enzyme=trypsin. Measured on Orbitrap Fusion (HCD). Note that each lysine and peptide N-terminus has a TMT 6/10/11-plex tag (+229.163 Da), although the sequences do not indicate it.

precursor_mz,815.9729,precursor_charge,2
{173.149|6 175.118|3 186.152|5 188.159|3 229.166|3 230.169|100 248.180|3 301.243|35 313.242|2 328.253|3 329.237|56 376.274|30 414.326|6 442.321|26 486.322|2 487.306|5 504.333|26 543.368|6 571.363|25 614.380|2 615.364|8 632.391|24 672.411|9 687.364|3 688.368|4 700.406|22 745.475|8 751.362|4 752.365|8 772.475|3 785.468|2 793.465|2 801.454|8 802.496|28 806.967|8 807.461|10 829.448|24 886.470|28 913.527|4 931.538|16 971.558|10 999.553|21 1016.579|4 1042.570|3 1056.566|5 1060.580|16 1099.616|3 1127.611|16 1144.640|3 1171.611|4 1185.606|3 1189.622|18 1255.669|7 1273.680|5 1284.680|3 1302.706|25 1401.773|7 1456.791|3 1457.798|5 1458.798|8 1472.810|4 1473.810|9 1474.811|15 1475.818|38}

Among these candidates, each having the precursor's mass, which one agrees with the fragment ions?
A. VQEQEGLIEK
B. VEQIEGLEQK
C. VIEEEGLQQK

C (VIEEEGLQQK).

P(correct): 0.99
Assignments: 230.169 is whole tag; 301.243 is a1; 329.237 is b1; 376.274 is y1; 414.326 is a2; 442.321 is b2; 486.322 is y2-H2O; 487.306 is y2-NH3; 504.333 is y2; 543.368 is a3; 571.363 is b3; 614.380 is y3-H2O; 615.364 is y3-NH3; 632.391 is y3; 672.411 is a4; 700.406 is b4; 745.475 is y4; 785.468 is y5-NH3; 801.454 is a5; 802.496 is y5; 806.967 is prec-H2O 2+; 807.461 is prec-NH3 2+; 829.448 is b5; 886.470 is b6; 913.527 is y6-H2O; 931.538 is y6; 971.558 is a7; 999.553 is b7; 1042.570 is y7-H2O; 1060.580 is y7; 1099.616 is a8; 1127.611 is b8; 1171.611 is y8-H2O; 1189.622 is y8; 1255.669 is b9; 1302.706 is y9